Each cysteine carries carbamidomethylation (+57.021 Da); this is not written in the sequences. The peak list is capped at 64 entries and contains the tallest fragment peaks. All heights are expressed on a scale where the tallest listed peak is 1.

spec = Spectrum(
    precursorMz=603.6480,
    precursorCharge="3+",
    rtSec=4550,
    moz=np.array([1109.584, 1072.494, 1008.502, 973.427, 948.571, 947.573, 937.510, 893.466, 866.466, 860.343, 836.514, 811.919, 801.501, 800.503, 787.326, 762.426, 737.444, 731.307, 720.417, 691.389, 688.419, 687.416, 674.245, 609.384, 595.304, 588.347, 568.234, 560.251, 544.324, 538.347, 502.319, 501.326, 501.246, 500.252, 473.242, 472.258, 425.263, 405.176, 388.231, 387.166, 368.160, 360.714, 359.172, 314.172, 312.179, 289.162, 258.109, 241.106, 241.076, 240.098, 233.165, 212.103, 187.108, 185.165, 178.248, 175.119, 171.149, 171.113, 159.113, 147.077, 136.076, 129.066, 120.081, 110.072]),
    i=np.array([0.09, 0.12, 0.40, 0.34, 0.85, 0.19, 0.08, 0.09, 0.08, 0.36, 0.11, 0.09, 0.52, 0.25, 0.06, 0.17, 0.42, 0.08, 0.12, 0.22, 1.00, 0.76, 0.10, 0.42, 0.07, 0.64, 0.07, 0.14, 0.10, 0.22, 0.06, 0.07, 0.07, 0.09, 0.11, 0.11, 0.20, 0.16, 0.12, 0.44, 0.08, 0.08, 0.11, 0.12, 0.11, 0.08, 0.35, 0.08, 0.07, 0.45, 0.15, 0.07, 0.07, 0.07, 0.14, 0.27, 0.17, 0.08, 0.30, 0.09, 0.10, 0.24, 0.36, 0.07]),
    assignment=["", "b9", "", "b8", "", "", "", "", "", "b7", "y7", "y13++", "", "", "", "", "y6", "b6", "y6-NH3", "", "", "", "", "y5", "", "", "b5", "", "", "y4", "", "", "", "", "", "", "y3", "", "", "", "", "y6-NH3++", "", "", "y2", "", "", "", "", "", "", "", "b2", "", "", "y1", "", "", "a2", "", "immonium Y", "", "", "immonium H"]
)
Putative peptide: SVDEHYEIVQALLHR, 99%
PTMs: none
Formula: C80H125N23O25
Theoretical neutral mass: 1807.9217 Da
Mass error: +0.3 ppm
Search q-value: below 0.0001
Residues the ladder does not order: S1-V2, D3-H5
Probable co-eluting peptide: EQFIVSLVNR/2 at m/z 602.84, with 258.109 b2, 289.162 y2, 388.231 y3, 405.176 b3, 588.347 y5, 687.416 y6, 800.503 y7, 947.573 y8

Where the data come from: Taxon: Moorella thermoacetica ATCC 39073. The sample: strain: ATCC 39073. Enzyme: trypsin. The instrument in this experiment was Orbitrap Fusion Lumos; ions were fragmented by HCD.